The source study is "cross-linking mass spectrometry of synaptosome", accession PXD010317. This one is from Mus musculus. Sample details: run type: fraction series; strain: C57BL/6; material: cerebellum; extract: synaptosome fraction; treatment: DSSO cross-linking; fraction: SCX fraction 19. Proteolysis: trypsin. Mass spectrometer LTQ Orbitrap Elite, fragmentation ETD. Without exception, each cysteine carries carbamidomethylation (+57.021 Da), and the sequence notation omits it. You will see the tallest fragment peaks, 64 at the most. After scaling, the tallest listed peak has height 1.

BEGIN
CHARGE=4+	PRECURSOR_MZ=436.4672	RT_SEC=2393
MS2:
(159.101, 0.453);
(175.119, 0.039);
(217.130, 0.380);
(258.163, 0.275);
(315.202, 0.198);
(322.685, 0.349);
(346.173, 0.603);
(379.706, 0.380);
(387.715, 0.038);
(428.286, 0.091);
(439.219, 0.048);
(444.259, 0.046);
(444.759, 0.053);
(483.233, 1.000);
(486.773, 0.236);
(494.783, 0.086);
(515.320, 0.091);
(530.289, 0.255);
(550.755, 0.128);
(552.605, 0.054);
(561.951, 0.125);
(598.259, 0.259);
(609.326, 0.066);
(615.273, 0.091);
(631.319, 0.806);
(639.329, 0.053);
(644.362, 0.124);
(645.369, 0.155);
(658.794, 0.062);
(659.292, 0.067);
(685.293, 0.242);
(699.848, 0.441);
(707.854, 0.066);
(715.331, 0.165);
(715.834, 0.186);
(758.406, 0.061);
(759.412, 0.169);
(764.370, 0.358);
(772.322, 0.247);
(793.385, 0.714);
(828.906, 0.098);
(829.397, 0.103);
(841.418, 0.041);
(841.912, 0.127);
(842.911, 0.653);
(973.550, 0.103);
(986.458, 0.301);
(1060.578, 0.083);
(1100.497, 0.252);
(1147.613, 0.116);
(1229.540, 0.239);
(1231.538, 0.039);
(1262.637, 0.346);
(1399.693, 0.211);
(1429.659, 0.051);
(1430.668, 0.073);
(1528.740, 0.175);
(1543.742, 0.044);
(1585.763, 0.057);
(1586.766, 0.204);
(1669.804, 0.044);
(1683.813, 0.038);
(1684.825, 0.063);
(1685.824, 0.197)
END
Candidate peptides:
1) AQEHDSSTLNESIRR 99%
Monoisotopic mass: 1741.8343 Da; Bonds covered: 13 of 14; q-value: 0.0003; Taxon: Mus musculus; Observed mass: 1741.840 Da
Peak identities: 159.10 is z1+ | 175.12 is y1+ | 217.13 is c2+ | 258.16 is z4++ | 315.20 is z2+ | 322.69 is z5++ | 346.17 is c3+ | 379.71 is z6++ | 428.29 is z3+ | 483.23 is c4+ | 486.77 is z8++ | 515.32 is z4+ | 530.29 is z9++ | 550.76 is c10++ | 552.61 is z14+++ | 598.26 is c5+ | 615.27 is c11++ | 631.32 is z11++ | 644.36 is z5+ | 645.37 is z5+H+ | 658.79 is c12++ | 659.29 is c12++ isotope | 685.29 is c6+ | 699.85 is z12++ | 715.33 is c13++ | 715.83 is c13++ isotope | 758.41 is z6+ | 759.41 is z6+H+ | 764.37 is z13++ | 772.32 is c7+ | 793.39 is c14++ | 973.55 is z8+H+ | 986.46 is c9+ | 1060.58 is z9+H+ | 1100.50 is c10+ | 1147.61 is z10+H+ | 1229.54 is c11+ | 1262.64 is z11+H+ | 1399.69 is z12+H+ | 1429.66 is c13+ | 1430.67 is c13+ isotope | 1528.74 is z13+H+ | 1543.74 is y13+ | 1585.76 is c14+